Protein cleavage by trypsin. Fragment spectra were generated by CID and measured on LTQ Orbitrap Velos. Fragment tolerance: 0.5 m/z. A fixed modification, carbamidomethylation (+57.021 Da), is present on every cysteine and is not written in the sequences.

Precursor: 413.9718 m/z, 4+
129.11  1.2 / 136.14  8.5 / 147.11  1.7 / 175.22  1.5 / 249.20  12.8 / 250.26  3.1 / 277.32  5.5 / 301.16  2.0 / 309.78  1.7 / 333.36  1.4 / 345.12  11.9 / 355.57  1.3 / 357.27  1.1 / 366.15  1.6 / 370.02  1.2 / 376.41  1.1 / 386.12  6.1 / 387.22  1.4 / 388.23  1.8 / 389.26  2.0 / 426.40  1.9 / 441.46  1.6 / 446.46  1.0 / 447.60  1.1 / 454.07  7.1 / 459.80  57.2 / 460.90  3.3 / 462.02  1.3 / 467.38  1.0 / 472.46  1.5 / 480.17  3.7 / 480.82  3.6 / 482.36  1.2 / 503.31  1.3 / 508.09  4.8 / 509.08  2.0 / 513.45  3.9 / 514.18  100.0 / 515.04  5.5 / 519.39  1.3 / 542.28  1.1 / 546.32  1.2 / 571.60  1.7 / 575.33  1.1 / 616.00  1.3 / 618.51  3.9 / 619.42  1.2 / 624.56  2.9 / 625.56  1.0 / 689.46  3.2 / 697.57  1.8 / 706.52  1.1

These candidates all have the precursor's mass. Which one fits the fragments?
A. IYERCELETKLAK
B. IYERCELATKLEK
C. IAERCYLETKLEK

Final answer: B, IYERCELATKLEK. The b and y ions that match come to 12 for A, 14 for B and 11 for C.

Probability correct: 0.99
Matched peaks:
- Imm-Y, 136.14
- a2, 249.20
- b2, 277.32
- y6++, 345.12
- y3, 389.26
- y11+++, 459.80
- y12+++, 514.18
- y5, 618.51
- y5 isotope, 619.42